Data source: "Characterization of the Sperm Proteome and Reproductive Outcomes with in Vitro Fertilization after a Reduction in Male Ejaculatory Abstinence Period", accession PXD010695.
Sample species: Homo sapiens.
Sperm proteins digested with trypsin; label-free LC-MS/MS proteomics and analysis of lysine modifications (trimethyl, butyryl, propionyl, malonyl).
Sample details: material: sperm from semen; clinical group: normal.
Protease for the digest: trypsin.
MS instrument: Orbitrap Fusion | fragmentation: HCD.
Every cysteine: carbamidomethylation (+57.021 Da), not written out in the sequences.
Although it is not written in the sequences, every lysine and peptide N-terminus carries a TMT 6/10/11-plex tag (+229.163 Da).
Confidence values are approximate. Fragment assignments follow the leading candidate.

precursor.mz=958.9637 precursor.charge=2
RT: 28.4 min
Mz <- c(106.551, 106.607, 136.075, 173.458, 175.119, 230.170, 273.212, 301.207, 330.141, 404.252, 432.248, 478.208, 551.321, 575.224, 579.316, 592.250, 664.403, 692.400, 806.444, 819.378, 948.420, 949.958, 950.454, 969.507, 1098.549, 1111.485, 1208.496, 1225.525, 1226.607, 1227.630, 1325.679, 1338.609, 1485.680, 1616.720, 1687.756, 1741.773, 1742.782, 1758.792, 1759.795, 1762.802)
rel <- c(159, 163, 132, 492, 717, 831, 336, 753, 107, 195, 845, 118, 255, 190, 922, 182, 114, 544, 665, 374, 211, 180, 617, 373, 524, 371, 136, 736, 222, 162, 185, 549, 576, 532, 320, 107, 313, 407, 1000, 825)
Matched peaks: [(579.32, "b3"), (432.25, "b2"), (230.17, "whole tag"), (301.21, "b1"), (1225.53, "y10"), (175.12, "y1"), (806.44, "b5"), (950.45, "precursor-NH3^2"), (1485.68, "y12"), (1338.61, "y11"), (692.40, "b4"), (1616.72, "y13"), (1098.55, "b7"), (819.38, "y7"), (969.51, "b6"), (1111.49, "y9"), (273.21, "a1"), (551.32, "a3"), (1226.61, "b8"), (948.42, "y8"), (404.25, "a2"), (575.22, "y5-NH3"), (1325.68, "b9"), (592.25, "y5"), (949.96, "precursor-H2O^2"), (1208.50, "y10-NH3"), (136.08, "immonium Y"), (478.21, "y4"), (664.40, "a4"), (330.14, "y3-NH3")]
Suggested sequence: AMFINYEQVNMGDR - 99%
PTMs: only the fixed ones
Theoretical neutral mass: 1915.9123 Da
Intensity explained: 76%
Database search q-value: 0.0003
Protein: Leucine carboxyl methyltransferase 1 (LCMT1, Q9UIC8)
Residues: 223-236
Observed mass: 1915.913 Da
Residues the ladder does not order: M11-D13